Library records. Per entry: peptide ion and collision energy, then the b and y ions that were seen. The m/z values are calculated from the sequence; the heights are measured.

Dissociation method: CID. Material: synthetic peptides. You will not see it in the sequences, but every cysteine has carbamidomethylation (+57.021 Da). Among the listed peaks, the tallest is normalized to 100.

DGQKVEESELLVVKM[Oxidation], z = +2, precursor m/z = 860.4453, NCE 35
  '802.932': 100 y14++
  '1327.674': 42 b12
  '1426.742': 38 b13
  '1192.613': 35 y10
  '1228.606': 27 b11
  '1291.681': 22 y11
  '393.217': 21 y3
  '786.363': 18 b7
  '1115.521': 18 b10
  '294.148': 17 y2
  '614.806': 17 b11++
  '934.528': 15 y8
  '528.278': 15 b5
  '492.285': 15 y4
  '710.392': 15 y12++
  '1063.570': 13 y9
  '664.341': 12 b12++
  '558.264': 11 b10++
  '657.320': 11 b6
  '1002.437': 10 b9
  '605.369': 10 y5
  '718.453': 9 y6
  '777.922': 8 b14++
  '429.209': 6 b4
  '847.496': 4 y7
  '713.875': 3 b13++
  '1554.837': 3 b14
  '1419.776': 3 y12
  '301.114': 3 b3
  '873.395': 2 b8
  '774.421': 2 y13++
  '501.722': 2 b9++
  '646.344': 1 y11++
  '437.201': 1 b8++
  '424.252': 1 y7++
  '532.289': 1 y9++

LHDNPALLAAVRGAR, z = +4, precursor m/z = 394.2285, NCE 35
  '463.798': 100 y9++
  '324.659': 38 b6++
  '407.256': 34 y8++
  '350.714': 16 y7++
  '381.201': 14 b7++
  '289.140': 13 b5++
  '437.743': 9 b8++
  '309.535': 8 y9+++
  '480.220': 5 b4
  '648.310': 5 b6
  '315.196': 4 y6++
  '271.840': 4 y8+++
  '761.394': 2 b7
  '365.565': 2 y11+++
  '473.261': 2 b9++
  '499.317': 1 y10++
  '279.677': 1 y5++
  '508.780': 1 b10++
  '366.177': 1 b3
  '487.608': 1 y14+++
  '547.843': 1 y11++
  '459.279': 1 y4
  '577.273': 1 b5
  '443.586': 1 b13+++
  '424.579': 1 b12+++
  '467.265': 1 b14+++
  '303.178': 1 y3
  '333.214': 1 y10+++
  '175.119': 1 y1
  '251.150': 1 b2
  '441.921': 1 y13+++
  '234.145': 1 y7+++
  '210.466': 1 y6+++
  '403.579': 1 y12+++
  '230.143': 1 y4++
  '629.384': 1 y6
  '636.365': 1 b12++
  '152.092': 1 y3++
  '558.314': 1 b11++
  '558.347': 1 y5
  '246.156': 1 y2
  '664.875': 1 b13++
  '874.478': 1 b8

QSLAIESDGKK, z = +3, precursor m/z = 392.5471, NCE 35
  '332.169': 100 y6++
  '332.229': 100 y3
  '424.230': 74 y8++
  '534.288': 42 y5
  '267.648': 35 y5++
  '480.772': 34 y9++
  '524.288': 25 y10++
  '515.264': 12 b10++
  '663.331': 12 y6
  '329.182': 9 b3
  '447.256': 8 y4
  '147.113': 6 y1
  '216.098': 6 b2
  '166.618': 5 y3++
  '513.303': 4 b5
  '224.132': 4 y4++
  '400.219': 4 b4
  '642.346': 3 b6
  '388.711': 3 y7++
  '275.208': 1 y2
  '901.426': 1 b9
  '776.415': 1 y7
  '844.405': 1 b8
  '847.452': 1 y8

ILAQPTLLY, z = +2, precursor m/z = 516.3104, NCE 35
  '426.271': 100 b4
  '850.540': 96 b8
  '606.350': 85 y5
  '182.081': 39 y1
  '737.456': 31 b7
  '295.165': 18 y2
  '227.175': 10 b2
  '624.372': 5 b6
  '408.249': 4 y3
  '298.213': 4 b3
  '734.408': 4 y6
  '805.445': 2 y7
  '509.297': 1 y4
  '523.324': 1 b5
  '918.529': 1 y8

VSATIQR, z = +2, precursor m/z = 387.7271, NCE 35
  '588.346': 100 y5
  '187.108': 40 b2
  '517.309': 34 y4
  '675.378': 34 y6
  '416.262': 22 y3
  '303.178': 15 y2
  '359.193': 8 b4
  '294.677': 7 y5++
  '175.119': 6 y1
  '472.277': 5 b5
  '600.335': 3 b6
  '338.193': 3 y6++
  '258.145': 2 b3
  '259.158': 1 y4++

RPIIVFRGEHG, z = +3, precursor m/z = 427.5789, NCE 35
  '534.819': 100 b9++
  '399.162': 49 y4
  '562.814': 24 y10++
  '342.141': 20 y3
  '367.245': 12 b3
  '480.329': 12 b4
  '401.204': 9 y7++
  '213.098': 8 y2
  '702.332': 7 y6
  '579.398': 6 b5
  '603.349': 6 b10++
  '514.288': 6 y9++
  '470.298': 6 b8++
  '801.400': 5 y7
  '441.787': 5 b7++
  '555.263': 4 y5
  '254.161': 4 b2
  '457.746': 4 y8++
  '726.466': 3 b6
  '914.484': 3 y8
  '290.202': 2 b5++
  '200.085': 1 y4++
  '184.126': 1 b3++
  '278.135': 1 y5++
  '1027.568': 1 y9
  '1124.621': 1 y10

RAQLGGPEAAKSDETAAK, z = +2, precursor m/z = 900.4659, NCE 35
  '951.501': 100 b10
  '809.426': 89 b8
  '1281.655': 80 b13
  '827.413': 74 b17++
  '1079.596': 65 b11
  '880.464': 53 b9
  '721.336': 42 y7
  '519.277': 40 y5
  '791.895': 36 b16++
  '583.331': 28 b6
  '991.505': 28 y10
  '1410.697': 27 b14
  '469.288': 21 b4
  '526.310': 21 b5
  '849.431': 17 y8
  '390.235': 17 y4
  '756.376': 16 b15++
  '641.331': 14 b13++
  '705.852': 14 b14++
  '634.304': 12 y6
  '920.468': 10 y9
  '356.204': 10 b3
  '1166.628': 9 b12
  '1217.601': 7 y12
  '1274.622': 6 y13
  '1331.644': 6 y14
  '822.415': 6 y17++
  '289.187': 5 y3
  '1582.782': 5 b16
  '1511.745': 5 b15
  '680.384': 4 b7
  '1444.728': 3 y15
  '540.301': 2 b11++
  '1643.823': 2 y17
  '609.304': 2 y12++
  '1653.819': 1 b17
  '496.256': 1 y10++
  '666.326': 1 y14++
  '1120.548': 1 y11
  '1572.786': 1 y16
  '476.254': 1 b10++
  '786.897': 1 y16++

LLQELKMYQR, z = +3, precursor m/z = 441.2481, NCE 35
  '548.284': 100 y8++
  '604.826': 34 y9++
  '419.734': 15 y6++
  '227.175': 15 b2
  '484.255': 14 y7++
  '484.277': 14 b4
  '597.281': 12 y4
  '597.361': 12 b5
  '363.192': 9 y5++
  '363.231': 9 b6++
  '466.241': 3 y3
  '510.283': 3 b8++
  '355.234': 3 b3
  '303.178': 3 y2
  '299.144': 2 y4++
  '574.313': 2 b9++
  '725.376': 2 y5
  '725.456': 2 b6
  '175.119': 2 y1
  '838.460': 1 y6
  '856.496': 1 b7
  '967.503': 1 y7

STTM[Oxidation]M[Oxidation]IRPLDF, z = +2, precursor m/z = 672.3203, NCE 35
  '853.391': 100 b7
  '491.250': 78 y4
  '589.781': 49 b10++
  '647.351': 42 y5
  '578.280': 27 y9++
  '697.290': 16 b6
  '1063.527': 9 b9
  '532.267': 8 b9++
  '760.435': 7 y6
  '907.471': 6 y7
  '281.113': 4 y2
  '1054.506': 4 y8
  '584.205': 3 b5
  '527.757': 2 y8++
  '1155.554': 2 y9
  '1178.554': 1 b10
  '628.804': 1 y10++
  '437.170': 1 b4
  '475.725': 1 b8++
  '427.199': 1 b7++
  '950.443': 1 b8
  '394.197': 1 y3
  '290.135': 1 b3
  '454.239': 1 y7++
  '324.179': 1 y5++